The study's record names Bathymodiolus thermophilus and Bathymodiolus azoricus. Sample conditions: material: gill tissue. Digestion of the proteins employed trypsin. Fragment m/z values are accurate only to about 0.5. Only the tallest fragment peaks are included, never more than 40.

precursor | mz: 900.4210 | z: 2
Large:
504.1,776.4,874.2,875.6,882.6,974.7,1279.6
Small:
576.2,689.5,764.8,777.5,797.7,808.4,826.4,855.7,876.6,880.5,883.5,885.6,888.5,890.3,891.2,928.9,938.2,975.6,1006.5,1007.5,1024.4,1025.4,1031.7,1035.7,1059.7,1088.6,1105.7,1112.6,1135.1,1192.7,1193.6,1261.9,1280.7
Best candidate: MGSNMSSMVVSIDNLSK (prob. 0.99)
Mods: none
Formula: C72H126N20O27S3
Calculated monoisotopic mass: 1798.8263 Da
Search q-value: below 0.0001
Precursor neutral mass: 1798.827 Da
Fragment matches: 504.1 is b(5)-NH3, 576.2 is y(5), 689.5 is y(6), 776.4 is y(7), 777.5 is y(7) isotope, 826.4 is b(8), 875.6 is y(8), 876.6 is y(8) isotope, 974.7 is y(9), 975.6 is y(9) isotope, 1006.5 is b(10)-H2O, 1007.5 is b(10)-NH3, 1024.4 is b(10), 1025.4 is b(10) isotope, 1088.6 is y(10)-NH3, 1105.7 is y(10), 1192.7 is y(11), 1279.6 is y(12), 1280.7 is y(12) isotope